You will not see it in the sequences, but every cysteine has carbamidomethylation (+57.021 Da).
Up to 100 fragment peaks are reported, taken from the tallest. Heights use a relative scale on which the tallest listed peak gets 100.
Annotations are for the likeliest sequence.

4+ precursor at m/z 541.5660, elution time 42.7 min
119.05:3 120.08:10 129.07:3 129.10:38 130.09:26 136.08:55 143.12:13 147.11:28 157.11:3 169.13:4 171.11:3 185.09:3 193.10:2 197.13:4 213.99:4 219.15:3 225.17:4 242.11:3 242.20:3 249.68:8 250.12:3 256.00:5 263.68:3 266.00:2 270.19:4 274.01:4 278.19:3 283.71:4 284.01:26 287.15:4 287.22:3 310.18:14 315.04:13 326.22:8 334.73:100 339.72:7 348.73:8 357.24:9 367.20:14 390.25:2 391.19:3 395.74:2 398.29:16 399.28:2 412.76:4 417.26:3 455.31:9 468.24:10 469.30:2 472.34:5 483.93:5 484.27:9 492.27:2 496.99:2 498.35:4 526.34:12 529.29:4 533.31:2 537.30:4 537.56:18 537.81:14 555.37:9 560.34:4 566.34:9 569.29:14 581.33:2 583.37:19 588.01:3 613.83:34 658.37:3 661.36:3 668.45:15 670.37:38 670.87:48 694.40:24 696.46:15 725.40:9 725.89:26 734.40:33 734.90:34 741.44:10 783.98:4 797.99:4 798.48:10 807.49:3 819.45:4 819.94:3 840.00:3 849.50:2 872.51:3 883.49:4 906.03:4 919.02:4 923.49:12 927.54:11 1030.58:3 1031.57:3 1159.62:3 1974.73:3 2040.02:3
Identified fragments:
147.11 y1 +K
310.18 y2 +Y
367.20 y3 +G
468.24 y4 +T
569.29 y5 +T
923.49 y9
613.83 y11^2+ +FR
670.37 y12^2+ +L
734.40 y13^2+ +Q
819.45 y15^2+ +GL
883.49 y17^2+ +GA
270.19 b2 +RI
398.29 b3 +K
455.31 b4 +G
526.34 b5 +A
263.68 b5^2+
583.37 b6 +G
696.46 b7 +L
348.73 b7^2+
412.76 b8^2+ +Q
469.30 b9^2+ +L
741.44 b14^2+
797.99 b15^2+ +I
927.54 b18^2+ +TTG
129.10 y1-H2O
130.09 y1-NH3
661.36 y12-H2O^2+
725.40 y13-H2O^2+
725.89 y13-NH3^2+
219.15 b4-H2O^2+
566.34 b6-NH3
339.72 b7-H2O^2+
807.49 b8-NH3
840.00 b16-NH3^2+
919.02 b18-NH3^2+
242.20 a2
498.35 a5
555.37 a6
668.45 a7
537.30 p-NH3^4+
129.07 internal GA
143.12 internal GL-CO
171.11 internal GL
185.09 internal PS
242.11 internal PSG
417.26 internal LFR
120.08 immonium F
136.08 immonium Y
670.87 y12^2+ 13C
734.90 y13^2+ 13C
Proposed sequence: RIKGAGLQLFRPSGITTGYK
Probability: 99%
Share of listed intensity explained: 64% | Species: Homo sapiens | Order not shown by the fragments: R1-I2, F10-R11, P12-G14

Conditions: In terms of species, the sample is from Homo sapiens. Protease: trypsin. Fragmentation technique: HCD.